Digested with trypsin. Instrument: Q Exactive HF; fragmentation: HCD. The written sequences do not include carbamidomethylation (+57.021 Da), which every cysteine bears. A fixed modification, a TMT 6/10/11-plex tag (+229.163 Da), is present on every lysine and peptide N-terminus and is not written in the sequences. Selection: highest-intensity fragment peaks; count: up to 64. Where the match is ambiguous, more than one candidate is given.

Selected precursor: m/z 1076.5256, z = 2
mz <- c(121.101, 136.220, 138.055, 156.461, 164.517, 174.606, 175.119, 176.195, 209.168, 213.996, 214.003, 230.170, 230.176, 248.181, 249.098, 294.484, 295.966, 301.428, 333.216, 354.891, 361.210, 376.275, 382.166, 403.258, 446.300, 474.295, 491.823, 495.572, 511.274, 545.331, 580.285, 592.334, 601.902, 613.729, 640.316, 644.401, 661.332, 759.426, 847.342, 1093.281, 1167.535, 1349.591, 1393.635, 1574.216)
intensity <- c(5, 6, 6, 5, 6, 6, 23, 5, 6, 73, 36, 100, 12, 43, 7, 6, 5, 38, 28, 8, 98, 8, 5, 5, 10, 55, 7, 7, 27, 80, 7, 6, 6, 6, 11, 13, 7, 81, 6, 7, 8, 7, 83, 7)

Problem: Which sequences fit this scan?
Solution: MLAVDPEAPTEEEHAQR - strong, 90%

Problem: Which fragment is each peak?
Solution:
| m/z | ion |
|---|---|
| 175.119 | y_1 |
| 230.170 | whole tag |
| 333.216 | a_1 |
| 361.210 | b_1 |
| 446.300 | a_2 |
| 474.295 | b_2 |
| 511.274 | y_4 |
| 545.331 | b_3 |
| 640.316 | y_5 |
| 644.401 | b_4 |
| 759.426 | b_5 |
| 1167.535 | y_10 |
| 1393.635 | y_12 |